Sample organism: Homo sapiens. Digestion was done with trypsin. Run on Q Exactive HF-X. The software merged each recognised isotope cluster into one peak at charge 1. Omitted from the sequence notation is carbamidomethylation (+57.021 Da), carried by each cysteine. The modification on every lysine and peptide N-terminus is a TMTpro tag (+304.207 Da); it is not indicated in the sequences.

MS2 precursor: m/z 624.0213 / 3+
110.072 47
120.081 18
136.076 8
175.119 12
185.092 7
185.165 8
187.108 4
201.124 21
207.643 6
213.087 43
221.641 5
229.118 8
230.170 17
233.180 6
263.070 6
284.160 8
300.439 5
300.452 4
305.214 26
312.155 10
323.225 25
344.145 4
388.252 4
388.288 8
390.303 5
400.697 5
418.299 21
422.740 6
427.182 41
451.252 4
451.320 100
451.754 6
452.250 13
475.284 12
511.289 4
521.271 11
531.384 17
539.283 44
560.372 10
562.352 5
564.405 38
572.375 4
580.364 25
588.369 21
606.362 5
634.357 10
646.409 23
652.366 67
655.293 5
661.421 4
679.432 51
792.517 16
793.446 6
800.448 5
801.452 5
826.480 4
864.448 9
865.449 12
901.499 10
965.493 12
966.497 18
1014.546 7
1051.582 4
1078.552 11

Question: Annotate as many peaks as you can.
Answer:
ion	m/z
whole tag	305.214
PDV internal	312.155
DLD internal	344.145
y4-NH3++	388.252
PDVD internal	427.182
y1	451.320
b1	452.250
b2-CH4SO	475.284
a2	511.289
b2-H2O	521.271
b2	539.283
y2	564.405
b3-CH4SO	588.369
b3-H2O	634.357
b3	652.366
PDVDLD internal	655.293
y3-H2O	661.421
y3	679.432
y4	792.517
b5-CH4SO	800.448
b5	864.448
b7-CH4SO	1014.546
b7	1078.552

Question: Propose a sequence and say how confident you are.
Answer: M(ox)SLPDVDLDLK
Posterior probability: 0.99

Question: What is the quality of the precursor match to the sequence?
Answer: Expected m/z 624.0211; deviation +0.3 ppm.

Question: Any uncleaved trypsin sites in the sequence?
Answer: No.

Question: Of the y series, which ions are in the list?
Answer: y1, y2, y3 and y4.

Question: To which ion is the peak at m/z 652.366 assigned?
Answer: At m/z 652.366: b3, corresponding to the first 3 residues (MSL), charge 1+.